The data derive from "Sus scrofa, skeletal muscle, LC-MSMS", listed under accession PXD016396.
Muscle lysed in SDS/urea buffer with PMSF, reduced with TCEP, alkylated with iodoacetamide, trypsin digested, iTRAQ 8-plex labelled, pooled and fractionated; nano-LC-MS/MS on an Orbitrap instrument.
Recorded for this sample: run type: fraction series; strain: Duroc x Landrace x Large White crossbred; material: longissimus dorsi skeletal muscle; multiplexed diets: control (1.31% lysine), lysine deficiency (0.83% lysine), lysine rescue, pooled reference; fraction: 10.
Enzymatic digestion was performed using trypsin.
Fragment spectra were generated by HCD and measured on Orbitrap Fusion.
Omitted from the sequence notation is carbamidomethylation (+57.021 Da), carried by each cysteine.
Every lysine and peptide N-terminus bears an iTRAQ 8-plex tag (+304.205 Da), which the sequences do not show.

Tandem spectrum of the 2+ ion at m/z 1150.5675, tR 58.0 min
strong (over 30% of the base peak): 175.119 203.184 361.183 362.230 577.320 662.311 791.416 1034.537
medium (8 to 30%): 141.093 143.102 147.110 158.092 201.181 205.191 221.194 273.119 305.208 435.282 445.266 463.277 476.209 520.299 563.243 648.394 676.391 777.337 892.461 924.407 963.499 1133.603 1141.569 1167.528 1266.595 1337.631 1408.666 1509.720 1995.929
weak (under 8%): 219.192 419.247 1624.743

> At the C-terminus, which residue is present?
R = arginine.

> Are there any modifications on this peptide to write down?
Yes, the peptide has deamidation on N18.

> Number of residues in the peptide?
It has 21 residues.

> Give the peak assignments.
175.119 [y1]; 361.183 [y3]; 476.209 [y4]; 563.243 [y5]; 662.311 [y6]; 777.337 [y7]; 924.407 [y8]; 1167.528 [y11]; 1266.595 [y12]; 1337.631 [y13]; 1408.666 [y14]; 1509.720 [y15]; 1624.743 [y16]; 362.230 [b1]; 463.277 [b2]; 520.299 [b3]; 577.320 [b4]; 676.391 [b5]; 791.416 [b6]; 892.461 [b7]; 963.499 [b8]; 1034.537 [b9]; 1133.603 [b10]; 158.092 [y1-NH3]; 273.119 [y2-NH3]; 445.266 [b2-H2O]; 435.282 [a2]; 648.394 [a5]; 1141.569 [prec-H2O++]

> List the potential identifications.
GTGGVDTAAVGSVFDVSN[Deamidated]ADR
Probability: 99%